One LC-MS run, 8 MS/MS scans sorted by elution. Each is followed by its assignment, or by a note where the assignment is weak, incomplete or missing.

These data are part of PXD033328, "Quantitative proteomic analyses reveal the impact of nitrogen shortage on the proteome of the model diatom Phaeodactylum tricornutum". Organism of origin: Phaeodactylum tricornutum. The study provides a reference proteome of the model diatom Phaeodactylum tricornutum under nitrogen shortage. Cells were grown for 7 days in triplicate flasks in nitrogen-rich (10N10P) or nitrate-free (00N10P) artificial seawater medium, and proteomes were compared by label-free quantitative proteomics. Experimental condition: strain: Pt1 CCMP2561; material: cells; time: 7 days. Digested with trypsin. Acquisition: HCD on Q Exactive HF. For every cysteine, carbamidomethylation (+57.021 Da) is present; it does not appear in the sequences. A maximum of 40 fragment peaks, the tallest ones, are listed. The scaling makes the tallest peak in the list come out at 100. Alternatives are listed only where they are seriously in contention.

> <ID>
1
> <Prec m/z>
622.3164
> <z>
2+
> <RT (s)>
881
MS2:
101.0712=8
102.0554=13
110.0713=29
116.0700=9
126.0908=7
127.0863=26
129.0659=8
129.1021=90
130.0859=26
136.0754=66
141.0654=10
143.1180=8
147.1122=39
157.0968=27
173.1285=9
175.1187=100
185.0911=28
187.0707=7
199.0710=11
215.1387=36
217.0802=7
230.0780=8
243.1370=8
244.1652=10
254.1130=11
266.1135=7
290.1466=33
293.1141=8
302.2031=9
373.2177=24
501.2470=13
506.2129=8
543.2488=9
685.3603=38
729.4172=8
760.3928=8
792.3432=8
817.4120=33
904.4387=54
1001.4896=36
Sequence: LEPSGSSNVPTR, probability 95%
Chemical formula: C51H86N16O20 | Protein's organism: Phaeodactylum tricornutum
Peaks accounted for: imm E at 102.0554; y1 at 175.1187; a2 at 215.1387; b2 at 243.1370; y3 at 373.2177; y10 2+ at 501.2470; y7 at 760.3928; y8 at 817.4120; y9 at 904.4387; y10 at 1001.4896

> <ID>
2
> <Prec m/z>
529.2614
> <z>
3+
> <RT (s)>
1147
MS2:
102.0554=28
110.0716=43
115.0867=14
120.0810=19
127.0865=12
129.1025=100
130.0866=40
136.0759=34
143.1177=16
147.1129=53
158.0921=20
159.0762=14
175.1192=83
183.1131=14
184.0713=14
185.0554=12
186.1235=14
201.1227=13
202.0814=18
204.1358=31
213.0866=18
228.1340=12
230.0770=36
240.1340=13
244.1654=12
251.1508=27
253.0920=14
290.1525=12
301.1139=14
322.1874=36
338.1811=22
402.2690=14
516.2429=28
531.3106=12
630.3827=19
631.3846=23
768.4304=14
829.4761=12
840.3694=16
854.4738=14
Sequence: INACGESPLKPEDR, probability 70%
Peaks accounted for: imm E at 102.0554; y1-NH3 at 158.0921; y1 at 175.1192; b2 at 228.1340; y4 at 516.2429; y7 at 854.4738

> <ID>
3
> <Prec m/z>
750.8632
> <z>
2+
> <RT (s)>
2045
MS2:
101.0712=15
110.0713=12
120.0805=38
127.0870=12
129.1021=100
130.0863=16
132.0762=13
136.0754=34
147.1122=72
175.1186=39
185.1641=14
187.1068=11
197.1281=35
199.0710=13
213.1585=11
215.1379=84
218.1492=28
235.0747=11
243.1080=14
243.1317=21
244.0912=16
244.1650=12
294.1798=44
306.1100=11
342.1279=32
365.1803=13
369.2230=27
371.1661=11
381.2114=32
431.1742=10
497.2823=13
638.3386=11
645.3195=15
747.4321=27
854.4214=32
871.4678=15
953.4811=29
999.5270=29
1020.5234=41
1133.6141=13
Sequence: EIASM(ox)VSEGSIYAK, probability 90%
Chemical formula: C64H105N15O24S | Protein's organism: Phaeodactylum tricornutum
Peaks accounted for: y1-H2O at 129.1021; y1-NH3 at 130.0863; imm Y at 136.0754; y1 at 147.1122; a2 at 215.1379; y2 at 218.1492; b2 at 243.1317; internal ASM(ox) at 306.1100; y3 at 381.2114; y8 at 854.4214; y9 at 953.4811

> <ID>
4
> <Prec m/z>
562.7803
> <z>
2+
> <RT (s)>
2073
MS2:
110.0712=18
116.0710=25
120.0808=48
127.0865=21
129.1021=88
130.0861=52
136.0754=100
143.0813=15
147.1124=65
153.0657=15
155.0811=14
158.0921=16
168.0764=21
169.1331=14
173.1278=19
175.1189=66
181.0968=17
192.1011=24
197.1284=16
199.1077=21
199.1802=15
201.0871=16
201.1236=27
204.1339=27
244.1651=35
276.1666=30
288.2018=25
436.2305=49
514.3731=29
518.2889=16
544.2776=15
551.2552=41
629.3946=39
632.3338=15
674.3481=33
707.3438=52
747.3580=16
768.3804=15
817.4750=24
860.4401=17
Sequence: YTIDNLETR, probability 95%
Chemical formula: C48H77N13O18 | Protein's organism: Phaeodactylum tricornutum
Peaks accounted for: imm Y at 136.0754; y1-NH3 at 158.0921; y1 at 175.1189; y2 at 276.1666; y4 at 518.2889; y5 at 632.3338; y6 at 747.3580; y7 at 860.4401

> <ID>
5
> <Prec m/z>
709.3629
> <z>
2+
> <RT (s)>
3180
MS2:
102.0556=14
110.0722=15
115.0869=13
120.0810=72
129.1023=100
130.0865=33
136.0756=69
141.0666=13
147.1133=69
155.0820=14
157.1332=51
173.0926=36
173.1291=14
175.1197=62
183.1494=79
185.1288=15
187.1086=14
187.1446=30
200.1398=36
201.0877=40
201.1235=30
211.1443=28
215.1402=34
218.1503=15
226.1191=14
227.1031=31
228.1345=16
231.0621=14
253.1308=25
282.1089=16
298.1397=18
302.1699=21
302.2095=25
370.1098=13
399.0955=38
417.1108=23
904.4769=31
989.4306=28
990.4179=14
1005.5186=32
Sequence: DSPLTSINNLSEK, probability 85%
Chemical formula: C59H100N16O24 | Protein's organism: Phaeodactylum tricornutum
Peaks accounted for: imm E at 102.0556; y1-H2O at 129.1023; y1-NH3 at 130.0865; y1 at 147.1133; b3-H2O at 282.1089; y8 at 904.4769; y9 at 1005.5186

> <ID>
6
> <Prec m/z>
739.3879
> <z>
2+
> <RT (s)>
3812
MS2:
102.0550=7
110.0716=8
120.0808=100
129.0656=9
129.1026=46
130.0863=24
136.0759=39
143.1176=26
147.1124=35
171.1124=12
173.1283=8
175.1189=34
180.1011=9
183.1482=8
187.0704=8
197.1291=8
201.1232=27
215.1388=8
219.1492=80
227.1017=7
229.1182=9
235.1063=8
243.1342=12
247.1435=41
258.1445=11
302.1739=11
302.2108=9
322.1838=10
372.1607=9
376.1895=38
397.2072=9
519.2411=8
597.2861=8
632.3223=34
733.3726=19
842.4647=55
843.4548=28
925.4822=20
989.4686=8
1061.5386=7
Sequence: FVEIM(ox)PLGEEAVK, probability 75%
Peaks accounted for: imm E at 102.0550; imm F at 120.0808; y1-H2O at 129.1026; y1-NH3 at 130.0863; internal LG-CO at 143.1176; y1 at 147.1124; internal LG at 171.1124; internal GE at 187.0704; internal VE-CO at 201.1232; internal EI-CO at 215.1388; a2 at 219.1492; internal VE at 229.1182; internal EI at 243.1342; b2 at 247.1435; b3 at 376.1895; internal PLGE at 397.2072; internal PLGEEA at 597.2861; y6 at 632.3223; b6 at 733.3726; y8 at 842.4647

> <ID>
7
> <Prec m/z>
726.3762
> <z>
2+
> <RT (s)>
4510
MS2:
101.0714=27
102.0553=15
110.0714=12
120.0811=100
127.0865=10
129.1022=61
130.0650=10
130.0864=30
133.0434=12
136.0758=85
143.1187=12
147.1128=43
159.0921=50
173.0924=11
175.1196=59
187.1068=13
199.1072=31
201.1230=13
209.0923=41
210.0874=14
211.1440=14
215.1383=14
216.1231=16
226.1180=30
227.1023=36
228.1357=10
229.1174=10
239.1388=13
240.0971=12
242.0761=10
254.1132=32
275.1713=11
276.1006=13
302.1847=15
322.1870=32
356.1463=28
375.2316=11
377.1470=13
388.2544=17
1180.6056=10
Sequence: not identified

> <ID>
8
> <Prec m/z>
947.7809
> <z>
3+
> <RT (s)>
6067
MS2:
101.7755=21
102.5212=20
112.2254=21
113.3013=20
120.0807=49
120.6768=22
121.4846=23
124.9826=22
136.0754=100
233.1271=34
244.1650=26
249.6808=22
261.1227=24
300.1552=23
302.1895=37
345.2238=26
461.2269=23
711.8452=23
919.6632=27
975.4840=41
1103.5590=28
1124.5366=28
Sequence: not identified